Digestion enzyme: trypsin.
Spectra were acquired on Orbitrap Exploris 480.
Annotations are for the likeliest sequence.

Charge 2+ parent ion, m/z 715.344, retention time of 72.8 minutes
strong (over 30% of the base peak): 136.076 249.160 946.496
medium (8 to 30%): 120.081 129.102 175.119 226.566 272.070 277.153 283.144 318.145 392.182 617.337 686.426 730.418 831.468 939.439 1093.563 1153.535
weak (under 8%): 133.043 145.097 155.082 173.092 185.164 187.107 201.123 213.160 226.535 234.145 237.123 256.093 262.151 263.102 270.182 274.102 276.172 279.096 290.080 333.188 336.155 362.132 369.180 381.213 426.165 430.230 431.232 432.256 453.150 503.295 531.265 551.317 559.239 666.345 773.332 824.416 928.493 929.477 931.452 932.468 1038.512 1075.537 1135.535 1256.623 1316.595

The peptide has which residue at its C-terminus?
Serine, S.

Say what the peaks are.
234.15 is y2 +KS | 381.21 is y3 +F | 551.32 is y5 +GI | 666.35 is y6 +D | 824.42 is y8 +SA | 939.44 is y9 +D | 1038.51 is y10 +V | 1153.54 is y11 +D | 1316.60 is y12 +Y | 277.15 is b2 +LY | 392.18 is b3 +D | 1135.54 is y11-H2O | 249.16 is a2 | 256.09 is int. DSA-H2O | 274.10 is int. DSA | 276.17 is int. FK | 279.10 is int. YD | 120.08 is Imm-F | 136.08 is Imm-Y

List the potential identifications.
{"LYDVDSADGIFKS": "high, 99%"}

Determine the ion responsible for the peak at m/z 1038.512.
m/z 1038.512 is y10: the last 10 residues (VDSADGIFKS), charge 1+.

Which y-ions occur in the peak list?
y2, y3, y5, y6, y8, y9, y10, y11 and y12.